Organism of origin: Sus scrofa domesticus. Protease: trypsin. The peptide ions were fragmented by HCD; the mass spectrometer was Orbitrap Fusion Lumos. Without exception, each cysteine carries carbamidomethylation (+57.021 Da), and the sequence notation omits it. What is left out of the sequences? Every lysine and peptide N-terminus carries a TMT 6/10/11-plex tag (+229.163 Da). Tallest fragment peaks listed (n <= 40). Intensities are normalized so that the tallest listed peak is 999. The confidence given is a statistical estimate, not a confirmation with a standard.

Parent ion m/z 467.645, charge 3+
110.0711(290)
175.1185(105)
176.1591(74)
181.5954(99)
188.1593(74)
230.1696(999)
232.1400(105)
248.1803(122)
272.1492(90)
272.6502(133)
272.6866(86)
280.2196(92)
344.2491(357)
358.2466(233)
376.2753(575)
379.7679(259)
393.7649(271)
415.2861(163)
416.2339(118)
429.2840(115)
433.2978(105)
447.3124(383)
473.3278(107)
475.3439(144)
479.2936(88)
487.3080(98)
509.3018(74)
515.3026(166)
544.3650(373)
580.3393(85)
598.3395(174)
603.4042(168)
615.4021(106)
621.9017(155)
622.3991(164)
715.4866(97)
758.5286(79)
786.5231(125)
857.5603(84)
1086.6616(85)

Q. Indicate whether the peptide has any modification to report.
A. No modification to report.

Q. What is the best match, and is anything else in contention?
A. KGAAAPAK
Confidence: secure

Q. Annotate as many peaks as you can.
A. 230.1696 = whole tag | 272.6866 = y3²⁺ | 358.2466 = b3²⁺ | 376.2753 = y1 | 393.7649 = b4²⁺ | 429.2840 = b5²⁺ | 447.3124 = y2 | 544.3650 = y3 | 615.4021 = y4 | 715.4866 = b3 | 758.5286 = a4 | 786.5231 = b4 | 857.5603 = b5

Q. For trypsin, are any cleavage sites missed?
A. The missed-cleavage count is 1, with no cut after K1.

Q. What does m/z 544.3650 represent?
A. m/z 544.3650 = y3; the last 3 residues (PAK), charge 1+.